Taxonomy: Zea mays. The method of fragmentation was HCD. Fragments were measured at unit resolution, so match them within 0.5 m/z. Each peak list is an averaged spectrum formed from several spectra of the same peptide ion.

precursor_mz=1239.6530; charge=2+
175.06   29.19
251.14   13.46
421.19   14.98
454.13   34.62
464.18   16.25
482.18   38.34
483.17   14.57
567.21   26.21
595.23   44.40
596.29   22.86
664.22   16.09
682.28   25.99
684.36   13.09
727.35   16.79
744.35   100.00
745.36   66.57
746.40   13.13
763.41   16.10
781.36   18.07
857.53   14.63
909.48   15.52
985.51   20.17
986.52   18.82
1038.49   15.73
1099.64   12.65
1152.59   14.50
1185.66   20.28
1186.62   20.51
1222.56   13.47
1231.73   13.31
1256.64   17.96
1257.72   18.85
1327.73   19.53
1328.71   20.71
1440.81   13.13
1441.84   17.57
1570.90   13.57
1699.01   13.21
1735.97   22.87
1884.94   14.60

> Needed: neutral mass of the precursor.
2477.291 Da, which is the difference m/z − 1.00728 multiplied by 2.

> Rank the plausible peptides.
- GGETHLSVQELAASLGALPPEFVR, 0.99

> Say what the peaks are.
mz,ion
175.06,y_1
421.19,y_3
454.13,a_5
464.18,b_5-H2O
482.18,b_5
483.17,b_5 M+1
567.21,a_6
595.23,b_6
596.29,b_6 M+1
664.22,b_7-H2O
682.28,b_7
727.35,y_6-NH3
744.35,y_6
763.41,b_8-H2O
781.36,b_8
857.53,y_7
909.48,b_9
985.51,y_9
1038.49,b_10
1152.59,b_23^2
1185.66,y_11
1222.56,b_12
1256.64,y_12
1327.73,y_13
1440.81,y_14

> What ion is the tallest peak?
Identity of m/z 744.35: y_6 - the last 6 residues (PPEFVR), charge 1+.

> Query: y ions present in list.
y1, y3, y6, y7, y9, y11, y12, y13 and y14.

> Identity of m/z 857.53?
At m/z 857.53 the ion is y_7, which denotes the last 7 residues (LPPEFVR), charge 1+.

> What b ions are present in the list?
b5, b6, b7, b8, b9, b10, b12 and b23.